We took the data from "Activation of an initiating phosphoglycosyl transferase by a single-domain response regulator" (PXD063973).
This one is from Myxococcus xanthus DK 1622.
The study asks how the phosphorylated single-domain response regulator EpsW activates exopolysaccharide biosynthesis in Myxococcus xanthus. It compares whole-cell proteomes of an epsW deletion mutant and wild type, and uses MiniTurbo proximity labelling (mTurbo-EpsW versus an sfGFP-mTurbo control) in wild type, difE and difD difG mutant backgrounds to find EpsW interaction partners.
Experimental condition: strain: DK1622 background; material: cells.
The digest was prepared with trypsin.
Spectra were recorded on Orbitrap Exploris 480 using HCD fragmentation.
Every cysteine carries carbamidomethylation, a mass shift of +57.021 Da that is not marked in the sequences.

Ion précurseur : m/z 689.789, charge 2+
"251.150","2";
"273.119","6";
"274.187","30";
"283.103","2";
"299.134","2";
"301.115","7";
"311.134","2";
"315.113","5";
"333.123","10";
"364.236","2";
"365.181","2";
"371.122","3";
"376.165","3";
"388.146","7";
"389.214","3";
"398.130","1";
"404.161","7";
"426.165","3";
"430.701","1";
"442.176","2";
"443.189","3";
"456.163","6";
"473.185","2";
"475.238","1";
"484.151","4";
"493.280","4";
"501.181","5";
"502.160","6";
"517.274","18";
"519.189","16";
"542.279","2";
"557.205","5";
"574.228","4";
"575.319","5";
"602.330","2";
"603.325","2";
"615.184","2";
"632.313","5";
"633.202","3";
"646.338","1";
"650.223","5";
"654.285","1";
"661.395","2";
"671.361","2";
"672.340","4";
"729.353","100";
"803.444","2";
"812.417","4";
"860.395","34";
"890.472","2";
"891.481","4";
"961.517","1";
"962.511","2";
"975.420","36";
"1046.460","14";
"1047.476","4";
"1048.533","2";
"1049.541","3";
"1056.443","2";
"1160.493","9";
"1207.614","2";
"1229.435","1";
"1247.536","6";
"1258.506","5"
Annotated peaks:
274.187 → y2 +VR
389.214 → y3 +D
517.274 → y5 +GA
729.353 → y7 +PD
365.181 → y7^2
860.395 → y8 +M
430.701 → y8^2
975.420 → y9 +D
1046.460 → y10 +A
1160.493 → y11 +N
1247.536 → y12 +S
333.123 → b3 +MSN
404.161 → b4 +A
519.189 → b5 +D
650.223 → b6 +M
315.113 → b3-H2O
501.181 → b5-H2O
502.160 → b5-NH3
633.202 → b6-NH3
376.165 → a4
273.119 → int(SNA)
301.115 → int(NAD)
388.146 → int(SNAD)
Potential peptides:
1) MSNADMPDGADVR | 0.99
Formula: C53H87N17O22S2
Share of listed intensity explained: 76%
Source protein: Heavy metal efflux pump, CzcA family (MXAN_7437, Q1CVN1)
Position in protein: 114-126
Organism: Myxococcus xanthus
Neutral mass: 1377.563 Da
Order not fixed by the main ion series: P7-D8, G9-A10, V12-R13